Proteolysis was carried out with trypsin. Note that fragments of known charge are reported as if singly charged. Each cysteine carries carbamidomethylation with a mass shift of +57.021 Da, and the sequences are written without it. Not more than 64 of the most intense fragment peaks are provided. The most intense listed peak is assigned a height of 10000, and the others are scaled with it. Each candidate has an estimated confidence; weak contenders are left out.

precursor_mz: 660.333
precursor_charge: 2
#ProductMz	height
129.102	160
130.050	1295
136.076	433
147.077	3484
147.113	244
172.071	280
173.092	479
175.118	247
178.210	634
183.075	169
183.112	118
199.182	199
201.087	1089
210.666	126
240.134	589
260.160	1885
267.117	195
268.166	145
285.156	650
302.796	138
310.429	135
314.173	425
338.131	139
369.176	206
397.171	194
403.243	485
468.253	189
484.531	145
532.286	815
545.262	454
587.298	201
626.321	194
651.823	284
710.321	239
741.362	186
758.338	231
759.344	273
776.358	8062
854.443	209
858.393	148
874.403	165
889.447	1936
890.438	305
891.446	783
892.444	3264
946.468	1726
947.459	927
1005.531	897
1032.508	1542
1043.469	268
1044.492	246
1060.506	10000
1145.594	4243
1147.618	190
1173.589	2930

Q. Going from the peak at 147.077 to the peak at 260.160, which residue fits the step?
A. The separation is 113.083, consistent with leucine or isoleucine (L/I) at residue mass 113.084.

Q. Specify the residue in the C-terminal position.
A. Glutamine, Q.

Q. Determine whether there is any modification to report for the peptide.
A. No, there is none to report.

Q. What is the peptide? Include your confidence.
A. RVFEEDIGNLQ, very strong

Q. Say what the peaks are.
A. y1-NH3 at 130.050; y1 at 147.077; internal GN at 172.071; y2 at 260.160; internal IGN at 285.156; b3 at 403.243; b4 at 532.286; b10(2+) at 587.298; precursor-NH3(2+) at 651.823; b6-H2O at 758.338; b6 at 776.358; b7 at 889.447; b8 at 946.468; a9 at 1032.508; b9-NH3 at 1043.469; b9 at 1060.506; a10 at 1145.594; b10 at 1173.589

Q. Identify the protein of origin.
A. Mitochondrial genome maintenance exonuclease 1 (LOC113495825, A0A7E5VQP7, Trichoplusia ni), residues 398 to 408; it is shared, with other genes numbering 1.

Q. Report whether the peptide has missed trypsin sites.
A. 1, namely after R1.

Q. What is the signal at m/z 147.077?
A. What appears at m/z 147.077 is y1, namely the last residue (Q), charge 1+.